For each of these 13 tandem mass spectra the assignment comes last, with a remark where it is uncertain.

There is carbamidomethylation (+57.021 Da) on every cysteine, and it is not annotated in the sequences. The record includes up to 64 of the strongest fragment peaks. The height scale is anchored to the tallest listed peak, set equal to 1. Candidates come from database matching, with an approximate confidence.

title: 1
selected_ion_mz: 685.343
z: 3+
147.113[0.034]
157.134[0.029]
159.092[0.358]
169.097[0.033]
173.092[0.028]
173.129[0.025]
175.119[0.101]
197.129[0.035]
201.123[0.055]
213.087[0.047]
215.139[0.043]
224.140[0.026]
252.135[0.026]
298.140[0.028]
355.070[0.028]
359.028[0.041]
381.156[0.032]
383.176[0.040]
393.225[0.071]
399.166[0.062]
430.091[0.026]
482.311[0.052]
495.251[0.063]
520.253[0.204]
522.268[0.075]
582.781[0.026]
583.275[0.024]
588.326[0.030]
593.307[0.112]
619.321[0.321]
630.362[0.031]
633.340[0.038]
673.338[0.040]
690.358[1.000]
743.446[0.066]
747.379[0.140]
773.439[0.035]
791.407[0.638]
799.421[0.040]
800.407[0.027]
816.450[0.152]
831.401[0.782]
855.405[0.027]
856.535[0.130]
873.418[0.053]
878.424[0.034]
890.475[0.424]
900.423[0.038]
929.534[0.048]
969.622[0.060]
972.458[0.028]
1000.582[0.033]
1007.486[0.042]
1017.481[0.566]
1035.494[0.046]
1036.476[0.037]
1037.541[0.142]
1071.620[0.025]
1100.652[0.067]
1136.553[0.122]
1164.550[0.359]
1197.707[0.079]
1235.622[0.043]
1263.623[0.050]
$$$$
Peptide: RFTDVPDWFVTPAEFAR (0.99)
Mods: none
Calculated monoisotopic mass: 2053.0058 Da
Cleavages seen: 11 of 16
Order not fixed by the main ion series: R1-D4, P6-D7, F15-A16
Peaks accounted for:
m/z 159.092: immonium W
m/z 169.097: internal-PA
m/z 173.129: internal-VT-CO
m/z 175.119: y1
m/z 197.129: internal-VP
m/z 201.123: internal-VT
m/z 213.087: internal-PD
m/z 298.140: internal-PAE
m/z 393.225: y3
m/z 399.166: internal-PDW
m/z 520.253: b4
m/z 522.268: y4
m/z 582.781: b9++
m/z 593.307: y5
m/z 619.321: b5
m/z 673.338: y6-NH3
m/z 690.358: y6
m/z 791.407: y7
m/z 831.401: b7
m/z 890.475: y8
m/z 1017.481: b8
m/z 1037.541: y9
m/z 1136.553: a9
m/z 1164.550: b9
m/z 1235.622: a10
m/z 1263.623: b10

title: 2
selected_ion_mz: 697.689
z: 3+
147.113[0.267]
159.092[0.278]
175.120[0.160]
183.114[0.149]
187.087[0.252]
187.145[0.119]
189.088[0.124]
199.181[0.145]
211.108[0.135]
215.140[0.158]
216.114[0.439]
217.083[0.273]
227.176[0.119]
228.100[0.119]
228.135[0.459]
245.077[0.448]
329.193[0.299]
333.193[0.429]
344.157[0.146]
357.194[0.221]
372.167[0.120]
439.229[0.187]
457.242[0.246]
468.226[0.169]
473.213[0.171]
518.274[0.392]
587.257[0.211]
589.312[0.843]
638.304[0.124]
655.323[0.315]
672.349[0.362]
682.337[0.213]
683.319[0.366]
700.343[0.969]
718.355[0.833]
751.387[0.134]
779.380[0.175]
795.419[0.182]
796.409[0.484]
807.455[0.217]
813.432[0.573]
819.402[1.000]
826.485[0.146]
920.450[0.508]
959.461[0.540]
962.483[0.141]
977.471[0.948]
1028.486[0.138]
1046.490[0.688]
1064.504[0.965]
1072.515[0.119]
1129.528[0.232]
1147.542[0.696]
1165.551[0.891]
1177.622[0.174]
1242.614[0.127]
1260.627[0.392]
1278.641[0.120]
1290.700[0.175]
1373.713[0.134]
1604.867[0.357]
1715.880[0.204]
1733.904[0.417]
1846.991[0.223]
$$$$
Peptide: DEIEGSGILSKDDIIEVMK (0.90)
Mods: none
Calculated monoisotopic mass: 2090.0453 Da
Cleavages seen: 7 of 18
Order not fixed by the main ion series: D1-E2, G5-I8, S10-K11, D12-M18
Peaks accounted for:
m/z 147.113: y1
m/z 217.083: a2
m/z 245.077: b2
m/z 589.312: y10++
m/z 962.483: y8
m/z 1177.622: y10
m/z 1290.700: y11
m/z 1604.867: y15
m/z 1715.880: y16-H2O
m/z 1733.904: y16
m/z 1846.991: y17

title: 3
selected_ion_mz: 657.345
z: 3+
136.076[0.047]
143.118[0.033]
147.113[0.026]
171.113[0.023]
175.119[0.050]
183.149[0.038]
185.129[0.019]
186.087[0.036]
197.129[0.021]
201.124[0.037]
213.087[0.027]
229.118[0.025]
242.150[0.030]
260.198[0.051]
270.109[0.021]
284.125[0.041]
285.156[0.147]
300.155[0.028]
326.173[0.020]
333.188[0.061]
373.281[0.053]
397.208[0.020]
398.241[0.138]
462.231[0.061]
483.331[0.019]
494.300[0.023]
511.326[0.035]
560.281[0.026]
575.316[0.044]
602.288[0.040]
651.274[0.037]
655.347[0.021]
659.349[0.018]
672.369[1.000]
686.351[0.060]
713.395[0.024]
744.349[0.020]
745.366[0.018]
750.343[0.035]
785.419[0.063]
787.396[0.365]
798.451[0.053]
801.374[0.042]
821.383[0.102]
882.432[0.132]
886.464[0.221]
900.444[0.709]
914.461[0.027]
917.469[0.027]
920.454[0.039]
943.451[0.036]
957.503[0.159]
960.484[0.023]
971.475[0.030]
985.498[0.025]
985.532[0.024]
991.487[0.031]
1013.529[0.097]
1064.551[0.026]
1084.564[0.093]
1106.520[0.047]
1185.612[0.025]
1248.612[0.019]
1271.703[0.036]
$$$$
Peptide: VGTGKGDAVDIAVDPIEGTR (0.99)
Mods: none
Calculated monoisotopic mass: 1969.0116 Da
Cleavages seen: 11 of 19
Order not fixed by the main ion series: V1-A8, G18-T19
Peaks accounted for:
m/z 143.118: internal-AV-CO
m/z 171.113: internal-AV
m/z 175.119: y1
m/z 185.129: internal-IA
m/z 201.124: internal-DI-CO
m/z 213.087: internal-DP
m/z 229.118: internal-DI
m/z 300.155: internal-DIA
m/z 326.173: internal-DPI
m/z 333.188: y3
m/z 397.208: internal-PIEG
m/z 462.231: y4
m/z 575.316: y5
m/z 655.347: y6-NH3
m/z 672.369: y6
m/z 686.351: b8
m/z 785.419: b9
m/z 787.396: y7
m/z 882.432: b10-H2O
m/z 886.464: y8
m/z 900.444: b10
m/z 957.503: y9
m/z 985.532: a11
m/z 1013.529: b11
m/z 1084.564: b12
m/z 1185.612: y11

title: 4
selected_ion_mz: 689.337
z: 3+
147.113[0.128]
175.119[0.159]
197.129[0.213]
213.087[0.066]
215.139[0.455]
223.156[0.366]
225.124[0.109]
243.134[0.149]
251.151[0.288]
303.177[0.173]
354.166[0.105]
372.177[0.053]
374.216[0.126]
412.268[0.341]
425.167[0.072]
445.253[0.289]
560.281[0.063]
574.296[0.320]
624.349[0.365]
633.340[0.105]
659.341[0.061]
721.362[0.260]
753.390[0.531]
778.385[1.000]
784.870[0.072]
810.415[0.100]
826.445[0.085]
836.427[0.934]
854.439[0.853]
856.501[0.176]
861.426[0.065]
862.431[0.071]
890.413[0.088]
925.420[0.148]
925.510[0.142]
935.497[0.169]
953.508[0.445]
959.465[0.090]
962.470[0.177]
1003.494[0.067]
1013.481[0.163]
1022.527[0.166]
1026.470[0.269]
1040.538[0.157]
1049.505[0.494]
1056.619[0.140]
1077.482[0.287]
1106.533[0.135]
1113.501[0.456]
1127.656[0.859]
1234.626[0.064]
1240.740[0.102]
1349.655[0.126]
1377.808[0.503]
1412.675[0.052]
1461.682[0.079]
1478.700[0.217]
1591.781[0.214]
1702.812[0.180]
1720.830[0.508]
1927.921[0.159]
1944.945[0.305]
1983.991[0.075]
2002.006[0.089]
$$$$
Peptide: RIAAPDETVSTM(+15.99)GFEAAQR (0.99)
Mods: oxidation on M12
Calculated monoisotopic mass: 2064.9899 Da
Cleavages seen: 14 of 18
Order not fixed by the main ion series: R1-A4, P5-D6
Peaks accounted for:
m/z 175.119: y1
m/z 213.087: internal-PD
m/z 303.177: y2
m/z 374.216: y3
m/z 412.268: b4
m/z 445.253: y4
m/z 574.296: y5
m/z 624.349: b6
m/z 721.362: y6
m/z 753.390: b7
m/z 778.385: y7
m/z 826.445: a8
m/z 836.427: b8-H2O
m/z 854.439: b8
m/z 861.426: y8-CH4SO
m/z 862.431: y8-CH4SO isotope
m/z 925.420: y8
m/z 925.510: a9
m/z 935.497: b9-H2O
m/z 953.508: b9
m/z 962.470: y9-CH4SO
m/z 1022.527: b10-H2O
m/z 1026.470: y9
m/z 1040.538: b10
m/z 1049.505: y10-CH4SO
m/z 1113.501: y10

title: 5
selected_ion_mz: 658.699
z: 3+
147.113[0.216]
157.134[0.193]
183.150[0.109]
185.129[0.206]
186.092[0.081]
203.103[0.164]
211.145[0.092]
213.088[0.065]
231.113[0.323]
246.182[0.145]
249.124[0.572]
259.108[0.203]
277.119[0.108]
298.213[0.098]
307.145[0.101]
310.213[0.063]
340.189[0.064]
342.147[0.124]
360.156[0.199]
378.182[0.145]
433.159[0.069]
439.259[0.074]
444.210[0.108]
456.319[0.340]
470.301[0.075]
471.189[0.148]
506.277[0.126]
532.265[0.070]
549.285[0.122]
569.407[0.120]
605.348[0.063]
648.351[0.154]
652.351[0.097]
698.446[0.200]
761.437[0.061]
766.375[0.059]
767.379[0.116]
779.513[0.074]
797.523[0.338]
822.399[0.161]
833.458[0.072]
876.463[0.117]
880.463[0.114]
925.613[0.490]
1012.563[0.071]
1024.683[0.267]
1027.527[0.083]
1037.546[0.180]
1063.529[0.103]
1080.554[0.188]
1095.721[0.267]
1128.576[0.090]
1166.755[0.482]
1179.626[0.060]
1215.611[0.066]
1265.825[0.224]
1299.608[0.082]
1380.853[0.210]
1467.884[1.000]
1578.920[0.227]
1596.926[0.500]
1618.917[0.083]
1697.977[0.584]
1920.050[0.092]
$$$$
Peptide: EFTESDVAAVKVELPLVK (0.99)
Mods: none
Calculated monoisotopic mass: 1973.0721 Da
Cleavages seen: 15 of 17
Order not fixed by the main ion series: E1-F2, P15-L16
Peaks accounted for:
m/z 147.113: y1
m/z 183.150: internal-LP-CO
m/z 211.145: internal-LP
m/z 246.182: y2
m/z 249.124: a2
m/z 259.108: b2-H2O
m/z 277.119: b2
m/z 310.213: internal-PLV
m/z 340.189: internal-ELP
m/z 360.156: b3-H2O
m/z 433.159: internal-TESD
m/z 439.259: internal-VELP
m/z 456.319: y4
m/z 470.301: internal-KVEL
m/z 569.407: y5
m/z 698.446: y6
m/z 779.513: y7-H2O
m/z 797.523: y7
m/z 925.613: y8
m/z 1024.683: y9
m/z 1095.721: y10
m/z 1166.755: y11
m/z 1265.825: y12
m/z 1380.853: y13
m/z 1467.884: y14
m/z 1578.920: y15-H2O
m/z 1596.926: y15
m/z 1697.977: y16

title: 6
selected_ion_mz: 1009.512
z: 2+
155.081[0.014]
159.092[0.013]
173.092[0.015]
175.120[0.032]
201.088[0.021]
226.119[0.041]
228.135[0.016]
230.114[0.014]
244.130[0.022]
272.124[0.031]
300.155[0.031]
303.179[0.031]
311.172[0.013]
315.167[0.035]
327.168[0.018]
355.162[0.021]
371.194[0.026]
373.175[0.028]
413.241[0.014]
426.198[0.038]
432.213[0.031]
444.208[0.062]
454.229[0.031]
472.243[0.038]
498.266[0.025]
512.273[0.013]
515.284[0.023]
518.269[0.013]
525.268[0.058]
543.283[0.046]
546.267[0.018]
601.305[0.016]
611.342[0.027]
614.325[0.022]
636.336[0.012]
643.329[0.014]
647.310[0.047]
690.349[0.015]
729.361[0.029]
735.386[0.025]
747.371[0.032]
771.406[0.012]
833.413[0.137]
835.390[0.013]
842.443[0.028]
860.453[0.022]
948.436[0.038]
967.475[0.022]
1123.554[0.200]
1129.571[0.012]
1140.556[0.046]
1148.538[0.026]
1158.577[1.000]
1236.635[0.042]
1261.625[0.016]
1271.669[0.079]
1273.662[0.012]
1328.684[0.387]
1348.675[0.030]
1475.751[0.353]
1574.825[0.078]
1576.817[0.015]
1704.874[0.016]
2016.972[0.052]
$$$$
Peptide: ATAAEVFGLPLDSVTNEQR (0.99)
Mods: none
Calculated monoisotopic mass: 2017.0116 Da
Cleavages seen: 14 of 18
Order not fixed by the main ion series: A1-T2, P10-L11, S13-V14, N16-E17
Peaks accounted for:
m/z 155.081: b2-H2O
m/z 173.092: b2
m/z 175.120: y1
m/z 201.088: internal-AE
m/z 226.119: b3-H2O
m/z 244.130: b3
m/z 272.124: internal-AAE
m/z 300.155: internal-AEV
m/z 303.179: y2
m/z 315.167: b4
m/z 371.194: internal-AAEV
m/z 373.175: internal-TAAE
m/z 426.198: b5-H2O
m/z 444.208: b5
m/z 512.273: internal-PLDSV
m/z 515.284: a6
m/z 525.268: b6-H2O
m/z 543.283: b6
m/z 546.267: y4
m/z 636.336: y11++
m/z 647.310: y5
m/z 690.349: b7
m/z 729.361: b8-H2O
m/z 747.371: b8
m/z 833.413: y7
m/z 842.443: b9-H2O
m/z 860.453: b9
m/z 948.436: y8
m/z 1140.556: y10-H2O
m/z 1158.577: y10
m/z 1271.669: y11
m/z 1328.684: y12
m/z 1475.751: y13
m/z 1574.825: y14

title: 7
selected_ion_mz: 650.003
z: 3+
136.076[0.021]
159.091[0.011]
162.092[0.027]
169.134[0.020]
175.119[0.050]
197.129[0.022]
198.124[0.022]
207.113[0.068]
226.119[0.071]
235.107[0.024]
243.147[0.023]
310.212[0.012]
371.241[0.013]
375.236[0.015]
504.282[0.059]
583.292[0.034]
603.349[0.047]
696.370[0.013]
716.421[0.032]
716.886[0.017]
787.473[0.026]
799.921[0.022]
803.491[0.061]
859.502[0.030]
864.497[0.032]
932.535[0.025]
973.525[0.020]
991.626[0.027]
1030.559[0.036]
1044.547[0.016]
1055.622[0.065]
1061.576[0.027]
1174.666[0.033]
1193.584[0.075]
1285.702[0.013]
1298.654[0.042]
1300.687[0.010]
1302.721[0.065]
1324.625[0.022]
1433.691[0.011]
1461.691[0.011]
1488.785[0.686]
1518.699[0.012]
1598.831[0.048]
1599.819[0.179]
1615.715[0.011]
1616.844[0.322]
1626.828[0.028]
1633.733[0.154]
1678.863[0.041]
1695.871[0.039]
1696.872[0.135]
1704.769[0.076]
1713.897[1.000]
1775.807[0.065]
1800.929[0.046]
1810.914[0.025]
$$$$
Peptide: FSPQGEQLEEYRLPVR (0.99)
Mods: none
Calculated monoisotopic mass: 1946.9850 Da
Cleavages seen: 11 of 15
Order not fixed by the main ion series: G5-E6, Y11-L13, P14-V15
Peaks accounted for:
m/z 136.076: immonium Y
m/z 169.134: internal-PV-CO
m/z 175.119: y1
m/z 197.129: internal-PV
m/z 198.124: internal-PQ-CO
m/z 207.113: a2
m/z 226.119: internal-PQ
m/z 235.107: b2
m/z 310.212: internal-LPV
m/z 371.241: y3
m/z 799.921: y13-H2O++
m/z 803.491: y6
m/z 932.535: y7
m/z 1044.547: y8-NH3
m/z 1061.576: y8
m/z 1174.666: y9
m/z 1285.702: y10-NH3
m/z 1302.721: y10
m/z 1488.785: y12
m/z 1598.831: y13-H2O
m/z 1599.819: y13-NH3
m/z 1616.844: y13
m/z 1696.872: y14-NH3
m/z 1713.897: y14
m/z 1800.929: y15

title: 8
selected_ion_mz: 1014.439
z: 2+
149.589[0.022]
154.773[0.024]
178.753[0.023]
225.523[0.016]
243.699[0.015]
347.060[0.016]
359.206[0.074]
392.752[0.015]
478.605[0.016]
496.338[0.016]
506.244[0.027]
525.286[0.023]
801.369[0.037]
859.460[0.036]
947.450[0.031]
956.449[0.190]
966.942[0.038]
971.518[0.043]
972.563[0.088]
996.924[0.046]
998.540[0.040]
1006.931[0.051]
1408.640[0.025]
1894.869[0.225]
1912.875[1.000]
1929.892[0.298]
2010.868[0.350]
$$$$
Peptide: DDGSQAHWLVDDDDNVAR (0.60); alternatively something else (0.40)
Peaks accounted for:
m/z 1894.869: y17-H2O
m/z 1912.875: y17

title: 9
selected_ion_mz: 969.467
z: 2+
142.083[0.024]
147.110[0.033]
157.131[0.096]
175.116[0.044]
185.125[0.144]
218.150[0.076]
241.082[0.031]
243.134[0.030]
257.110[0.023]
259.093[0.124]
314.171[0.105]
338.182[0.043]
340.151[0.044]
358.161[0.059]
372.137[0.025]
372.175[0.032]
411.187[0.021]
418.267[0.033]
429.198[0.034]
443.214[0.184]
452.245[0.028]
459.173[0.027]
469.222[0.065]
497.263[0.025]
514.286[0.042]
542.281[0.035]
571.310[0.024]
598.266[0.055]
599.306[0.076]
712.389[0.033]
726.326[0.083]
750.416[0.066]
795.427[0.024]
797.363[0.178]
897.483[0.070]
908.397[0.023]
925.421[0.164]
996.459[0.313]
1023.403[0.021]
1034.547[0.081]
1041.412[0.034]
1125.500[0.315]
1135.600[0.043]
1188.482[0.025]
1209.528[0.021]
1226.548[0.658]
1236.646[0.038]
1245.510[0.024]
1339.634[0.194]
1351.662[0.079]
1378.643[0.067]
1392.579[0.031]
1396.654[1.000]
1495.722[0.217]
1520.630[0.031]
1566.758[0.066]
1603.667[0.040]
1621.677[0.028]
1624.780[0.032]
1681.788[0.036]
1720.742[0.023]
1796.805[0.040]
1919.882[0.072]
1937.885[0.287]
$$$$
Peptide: ALEEVGLTEAQAQEMYR (0.99)
Mods: none
Calculated monoisotopic mass: 1936.9200 Da
Cleavages seen: 13 of 16
Order not fixed by the main ion series: A1-E3, Y16-R17
Peaks accounted for:
m/z 241.082: internal-EE-H2O
m/z 243.134: internal-LE
m/z 259.093: internal-EE
m/z 314.171: b3
m/z 338.182: y2
m/z 340.151: internal-EEV-H2O
m/z 358.161: internal-EEV
m/z 372.175: internal-LEE
m/z 443.214: b4
m/z 469.222: y3
m/z 514.286: a5
m/z 542.281: b5
m/z 571.310: a6
m/z 598.266: y4
m/z 599.306: b6
m/z 712.389: b7
m/z 726.326: y5
m/z 795.427: b8-H2O
m/z 797.363: y6
m/z 908.397: y7-NH3
m/z 925.421: y7
m/z 996.459: y8
m/z 1125.500: y9
m/z 1209.528: y10-NH3
m/z 1226.548: y10
m/z 1339.634: y11
m/z 1378.643: y12-H2O
m/z 1396.654: y12
m/z 1495.722: y13

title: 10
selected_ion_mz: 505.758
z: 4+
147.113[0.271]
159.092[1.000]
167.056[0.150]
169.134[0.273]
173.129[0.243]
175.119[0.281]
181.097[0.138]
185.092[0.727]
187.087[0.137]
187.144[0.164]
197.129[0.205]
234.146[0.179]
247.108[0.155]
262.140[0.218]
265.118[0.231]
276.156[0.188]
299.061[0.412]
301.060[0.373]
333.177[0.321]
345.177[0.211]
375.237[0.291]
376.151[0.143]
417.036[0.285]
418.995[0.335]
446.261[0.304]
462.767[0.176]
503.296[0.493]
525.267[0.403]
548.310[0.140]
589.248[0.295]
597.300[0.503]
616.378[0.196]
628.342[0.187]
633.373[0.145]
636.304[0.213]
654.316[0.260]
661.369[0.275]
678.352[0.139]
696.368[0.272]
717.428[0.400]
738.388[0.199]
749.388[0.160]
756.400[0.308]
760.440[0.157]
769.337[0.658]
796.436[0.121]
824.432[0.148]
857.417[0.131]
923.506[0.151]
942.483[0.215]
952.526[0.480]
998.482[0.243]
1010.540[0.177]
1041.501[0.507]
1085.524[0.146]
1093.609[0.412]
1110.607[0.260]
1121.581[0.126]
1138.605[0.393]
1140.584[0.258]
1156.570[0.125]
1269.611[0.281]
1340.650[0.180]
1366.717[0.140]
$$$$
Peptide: LRDDKQPVWLDEYQSK (0.99)
Mods: none
Calculated monoisotopic mass: 2019.0062 Da
Cleavages seen: 9 of 15
Order not fixed by the main ion series: L1-K5, P7-V8, Y13-Q14
Peaks accounted for:
m/z 147.113: y1
m/z 159.092: immonium W
m/z 234.146: y2
m/z 345.177: y3-NH3
m/z 525.267: y4
m/z 628.342: b5
m/z 654.316: y5
m/z 738.388: b6-H2O
m/z 756.400: b6
m/z 769.337: y6
m/z 952.526: b8
m/z 1110.607: a9
m/z 1121.581: b9-NH3
m/z 1138.605: b9
m/z 1366.717: b11

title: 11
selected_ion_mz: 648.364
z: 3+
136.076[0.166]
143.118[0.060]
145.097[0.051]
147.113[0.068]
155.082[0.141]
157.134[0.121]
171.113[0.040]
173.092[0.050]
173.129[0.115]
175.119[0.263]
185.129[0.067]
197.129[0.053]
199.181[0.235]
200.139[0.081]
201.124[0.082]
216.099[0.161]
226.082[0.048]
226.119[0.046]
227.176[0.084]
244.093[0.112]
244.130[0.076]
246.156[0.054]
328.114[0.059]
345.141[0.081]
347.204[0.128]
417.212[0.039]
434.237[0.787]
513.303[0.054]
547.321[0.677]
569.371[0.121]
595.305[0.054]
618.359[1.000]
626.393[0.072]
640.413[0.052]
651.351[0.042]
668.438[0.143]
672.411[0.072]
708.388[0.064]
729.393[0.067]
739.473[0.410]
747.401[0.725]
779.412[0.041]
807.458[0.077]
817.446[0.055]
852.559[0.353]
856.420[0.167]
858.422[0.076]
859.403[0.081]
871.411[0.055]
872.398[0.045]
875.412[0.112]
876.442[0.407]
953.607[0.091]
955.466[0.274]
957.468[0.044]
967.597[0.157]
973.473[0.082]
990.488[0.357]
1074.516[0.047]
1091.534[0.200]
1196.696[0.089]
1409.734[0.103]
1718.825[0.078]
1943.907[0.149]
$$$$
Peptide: LIDKVVAITNEEAISTAR (0.99)
Mods: none
Calculated monoisotopic mass: 1942.0735 Da
Cleavages seen: 14 of 17
Order not fixed by the main ion series: D3-V5
Peaks accounted for:
m/z 143.118: internal-VA-CO
m/z 145.097: internal-TA-CO
m/z 155.082: internal-TA-H2O
m/z 157.134: internal-AI-CO
m/z 171.113: internal-VA
m/z 173.092: internal-TA
m/z 173.129: internal-IS-CO
m/z 175.119: y1
m/z 185.129: internal-AI
m/z 199.181: a2
m/z 201.124: internal-IS
m/z 216.099: internal-TN
m/z 226.082: internal-NE-H2O
m/z 227.176: b2
m/z 244.093: internal-NE
m/z 244.130: internal-DK
m/z 246.156: y2
m/z 345.141: internal-TNE
m/z 347.204: y3
m/z 417.212: y4-NH3
m/z 434.237: y4
m/z 547.321: y5
m/z 569.371: b5
m/z 618.359: y6
m/z 668.438: b6
m/z 729.393: y7-H2O
m/z 739.473: b7
m/z 747.401: y7
m/z 852.559: b8
m/z 876.442: y8
m/z 953.607: b9
m/z 990.488: y9
m/z 1074.516: y10-NH3
m/z 1091.534: y10
m/z 1196.696: b11

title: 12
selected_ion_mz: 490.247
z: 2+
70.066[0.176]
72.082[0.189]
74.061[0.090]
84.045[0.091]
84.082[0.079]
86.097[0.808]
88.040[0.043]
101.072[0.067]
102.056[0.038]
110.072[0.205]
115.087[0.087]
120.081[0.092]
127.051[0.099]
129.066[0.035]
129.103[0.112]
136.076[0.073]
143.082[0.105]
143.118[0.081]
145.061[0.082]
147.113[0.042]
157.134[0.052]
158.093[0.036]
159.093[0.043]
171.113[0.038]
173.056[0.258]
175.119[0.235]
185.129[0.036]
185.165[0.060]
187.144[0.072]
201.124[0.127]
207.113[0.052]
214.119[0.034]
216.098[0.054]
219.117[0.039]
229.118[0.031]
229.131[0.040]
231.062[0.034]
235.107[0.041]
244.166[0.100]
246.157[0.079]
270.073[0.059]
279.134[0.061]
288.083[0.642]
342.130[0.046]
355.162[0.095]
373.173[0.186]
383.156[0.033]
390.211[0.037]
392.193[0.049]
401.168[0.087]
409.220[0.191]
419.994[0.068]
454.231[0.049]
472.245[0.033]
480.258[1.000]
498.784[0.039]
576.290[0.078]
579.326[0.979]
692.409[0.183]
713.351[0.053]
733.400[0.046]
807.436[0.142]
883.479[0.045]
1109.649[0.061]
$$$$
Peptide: GDDLVAYAR (0.99)
Mods: none
Calculated monoisotopic mass: 978.4771 Da
Cleavages seen: 7 of 8
Order not fixed by the main ion series: G1-D2
Peaks accounted for:
m/z 72.082: immonium V
m/z 86.097: immonium L/I
m/z 88.040: immonium D
m/z 136.076: immonium Y
m/z 143.118: internal-VA-CO
m/z 145.061: a2
m/z 158.093: y1-NH3
m/z 171.113: internal-VA
m/z 173.056: b2
m/z 175.119: y1
m/z 201.124: internal-DL-CO
m/z 207.113: internal-AY-CO
m/z 229.118: internal-DL
m/z 229.131: y2-NH3
m/z 231.062: internal-DD
m/z 235.107: internal-AY
m/z 246.157: y2
m/z 270.073: b3-H2O
m/z 288.083: b3
m/z 373.173: a4
m/z 383.156: b4-H2O
m/z 392.193: y3-NH3
m/z 401.168: b4
m/z 409.220: y3
m/z 480.258: y4
m/z 579.326: y5
m/z 692.409: y6
m/z 807.436: y7

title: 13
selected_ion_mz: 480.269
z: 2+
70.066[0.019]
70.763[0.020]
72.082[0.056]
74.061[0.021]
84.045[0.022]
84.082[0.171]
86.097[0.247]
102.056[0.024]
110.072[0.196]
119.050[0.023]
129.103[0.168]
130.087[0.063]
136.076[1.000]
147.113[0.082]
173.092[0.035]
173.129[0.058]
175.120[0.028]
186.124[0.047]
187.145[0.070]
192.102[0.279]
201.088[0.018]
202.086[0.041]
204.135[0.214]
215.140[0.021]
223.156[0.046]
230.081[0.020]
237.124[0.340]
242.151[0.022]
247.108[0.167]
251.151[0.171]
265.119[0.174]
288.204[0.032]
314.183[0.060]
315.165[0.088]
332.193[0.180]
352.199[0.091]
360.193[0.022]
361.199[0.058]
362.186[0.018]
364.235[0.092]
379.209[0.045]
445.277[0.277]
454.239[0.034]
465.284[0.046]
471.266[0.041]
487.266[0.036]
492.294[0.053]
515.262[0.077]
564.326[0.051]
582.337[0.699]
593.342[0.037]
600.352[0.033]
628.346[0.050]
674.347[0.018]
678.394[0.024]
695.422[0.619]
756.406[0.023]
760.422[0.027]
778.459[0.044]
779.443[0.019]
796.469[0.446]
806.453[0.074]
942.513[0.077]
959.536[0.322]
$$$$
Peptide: YTLHLQGK (0.99)
Mods: none
Calculated monoisotopic mass: 958.5236 Da
Cleavages seen: 7 of 7
Order not fixed by the main ion series: none
Peaks accounted for:
m/z 74.061: immonium T
m/z 84.045: immonium Q-NH3
m/z 84.082: immonium K-NH3
m/z 86.097: immonium L/I
m/z 110.072: immonium H
m/z 129.103: y1-H2O
m/z 130.087: y1-NH3
m/z 136.076: immonium Y
m/z 147.113: y1
m/z 186.124: y2-H2O
m/z 187.145: internal-TL-CO
m/z 204.135: y2
m/z 215.140: internal-TL
m/z 223.156: internal-LH-CO
m/z 237.124: a2
m/z 242.151: internal-LQ
m/z 247.108: b2-H2O
m/z 251.151: internal-LH
m/z 265.119: b2
m/z 314.183: y3-H2O
m/z 315.165: y3-NH3
m/z 332.193: y3
m/z 352.199: internal-TLH
m/z 360.193: b3-H2O
m/z 364.235: internal-LHL
m/z 379.209: internal-HLQ
m/z 445.277: y4
m/z 465.284: internal-TLHL
m/z 471.266: precursor-H2O++
m/z 487.266: a4
m/z 492.294: internal-LHLQ
m/z 515.262: b4
m/z 582.337: y5
m/z 600.352: a5
m/z 628.346: b5
m/z 678.394: y6-NH3
m/z 695.422: y6
m/z 756.406: b6
m/z 778.459: y7-H2O
m/z 779.443: y7-NH3
m/z 796.469: y7
m/z 959.536: precursor

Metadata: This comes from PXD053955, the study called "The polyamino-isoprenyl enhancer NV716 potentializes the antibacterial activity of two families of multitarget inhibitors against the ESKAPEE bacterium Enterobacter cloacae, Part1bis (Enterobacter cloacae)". Source species: Enterobacter cloacae. Proteolytic enzyme: trypsin. Instrument used: Q Exactive Plus. The software merged each recognised isotope cluster into one peak at charge 1.